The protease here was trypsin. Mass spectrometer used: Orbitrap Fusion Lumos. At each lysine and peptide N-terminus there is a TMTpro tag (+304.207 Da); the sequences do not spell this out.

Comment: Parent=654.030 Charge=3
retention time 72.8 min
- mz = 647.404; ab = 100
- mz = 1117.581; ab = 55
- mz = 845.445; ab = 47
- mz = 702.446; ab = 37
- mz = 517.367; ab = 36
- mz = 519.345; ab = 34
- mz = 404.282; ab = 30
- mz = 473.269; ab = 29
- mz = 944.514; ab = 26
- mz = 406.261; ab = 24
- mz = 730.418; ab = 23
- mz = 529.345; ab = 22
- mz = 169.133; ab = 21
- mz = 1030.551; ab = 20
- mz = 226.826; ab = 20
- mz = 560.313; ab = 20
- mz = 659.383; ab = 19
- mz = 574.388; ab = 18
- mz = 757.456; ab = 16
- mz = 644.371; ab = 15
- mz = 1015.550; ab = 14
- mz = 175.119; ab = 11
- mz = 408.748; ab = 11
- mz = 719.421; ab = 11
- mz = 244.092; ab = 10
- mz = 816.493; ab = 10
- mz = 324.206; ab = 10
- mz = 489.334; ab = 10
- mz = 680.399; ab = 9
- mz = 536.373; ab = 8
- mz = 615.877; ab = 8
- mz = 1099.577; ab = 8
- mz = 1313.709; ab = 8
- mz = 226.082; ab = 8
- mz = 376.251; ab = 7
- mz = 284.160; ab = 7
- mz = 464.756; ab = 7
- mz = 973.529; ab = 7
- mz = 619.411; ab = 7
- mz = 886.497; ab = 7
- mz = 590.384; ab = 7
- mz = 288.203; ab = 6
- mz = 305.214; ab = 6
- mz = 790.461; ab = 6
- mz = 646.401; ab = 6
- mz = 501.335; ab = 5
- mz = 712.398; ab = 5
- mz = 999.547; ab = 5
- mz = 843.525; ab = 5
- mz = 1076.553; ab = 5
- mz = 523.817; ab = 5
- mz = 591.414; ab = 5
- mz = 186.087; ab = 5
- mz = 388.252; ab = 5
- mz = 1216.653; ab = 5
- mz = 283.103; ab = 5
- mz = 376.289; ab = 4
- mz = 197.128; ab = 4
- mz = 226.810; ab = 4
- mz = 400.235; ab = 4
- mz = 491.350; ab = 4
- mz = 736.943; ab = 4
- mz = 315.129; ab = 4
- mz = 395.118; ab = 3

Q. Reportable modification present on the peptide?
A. The answer is no.

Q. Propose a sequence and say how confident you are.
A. VIGQNEAVDAVSNAIR
Conf.: 99%
Lower-ranked matches: nothing close

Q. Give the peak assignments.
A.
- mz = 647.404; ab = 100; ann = unknown
- mz = 1117.581; ab = 55; ann = unknown
- mz = 845.445; ab = 47; ann = y8
- mz = 702.446; ab = 37; ann = b4
- mz = 517.367; ab = 36; ann = b2
- mz = 519.345; ab = 34; ann = unknown
- mz = 404.282; ab = 30; ann = b1
- mz = 473.269; ab = 29; ann = unknown
- mz = 944.514; ab = 26; ann = y9
- mz = 406.261; ab = 24; ann = unknown
- mz = 730.418; ab = 23; ann = y7
- mz = 529.345; ab = 22; ann = unknown
- mz = 169.133; ab = 21; ann = unknown
- mz = 1030.551; ab = 20; ann = unknown
- mz = 226.826; ab = 20; ann = unknown
- mz = 560.313; ab = 20; ann = y5
- mz = 659.383; ab = 19; ann = y6
- mz = 574.388; ab = 18; ann = b3
- mz = 757.456; ab = 16; ann = unknown
- mz = 644.371; ab = 15; ann = unknown
- mz = 1015.550; ab = 14; ann = y10
- mz = 175.119; ab = 11; ann = y1
- mz = 408.748; ab = 11; ann = unknown
- mz = 719.421; ab = 11; ann = unknown
- mz = 244.092; ab = 10; ann = unknown
- mz = 816.493; ab = 10; ann = b5
- mz = 324.206; ab = 10; ann = unknown
- mz = 489.334; ab = 10; ann = unknown
- mz = 680.399; ab = 9; ann = unknown
- mz = 536.373; ab = 8; ann = unknown
- mz = 615.877; ab = 8; ann = unknown
- mz = 1099.577; ab = 8; ann = unknown
- mz = 1313.709; ab = 8; ann = unknown
- mz = 226.082; ab = 8; ann = unknown
- mz = 376.251; ab = 7; ann = unknown
- mz = 284.160; ab = 7; ann = unknown
- mz = 464.756; ab = 7; ann = unknown
- mz = 973.529; ab = 7; ann = unknown
- mz = 619.411; ab = 7; ann = unknown
- mz = 886.497; ab = 7; ann = unknown
- mz = 590.384; ab = 7; ann = unknown
- mz = 288.203; ab = 6; ann = y2
- mz = 305.214; ab = 6; ann = cleaved tag
- mz = 790.461; ab = 6; ann = unknown
- mz = 646.401; ab = 6; ann = unknown
- mz = 501.335; ab = 5; ann = unknown
- mz = 712.398; ab = 5; ann = unknown
- mz = 999.547; ab = 5; ann = b7-NH3
- mz = 843.525; ab = 5; ann = unknown
- mz = 1076.553; ab = 5; ann = unknown
- mz = 523.817; ab = 5; ann = unknown
- mz = 591.414; ab = 5; ann = unknown
- mz = 186.087; ab = 5; ann = unknown
- mz = 388.252; ab = 5; ann = unknown
- mz = 1216.653; ab = 5; ann = unknown
- mz = 283.103; ab = 5; ann = unknown
- mz = 376.289; ab = 4; ann = a1
- mz = 197.128; ab = 4; ann = unknown
- mz = 226.810; ab = 4; ann = unknown
- mz = 400.235; ab = 4; ann = unknown
- mz = 491.350; ab = 4; ann = unknown
- mz = 736.943; ab = 4; ann = unknown
- mz = 315.129; ab = 4; ann = int(NEA)
- mz = 395.118; ab = 3; ann = unknown
Likely interfering peptide: TLQPVSGSEIDLQLR (3+, m/z 654.04): 519.345 -> b2, 529.345 -> y4, 644.371 -> y5, 647.404 -> b3, 757.456 -> y6, 843.525 -> b5, 886.497 -> y7, 973.529 -> y8, 1030.551 -> y9, 1117.581 -> y10, 1216.653 -> y11, 1313.709 -> y12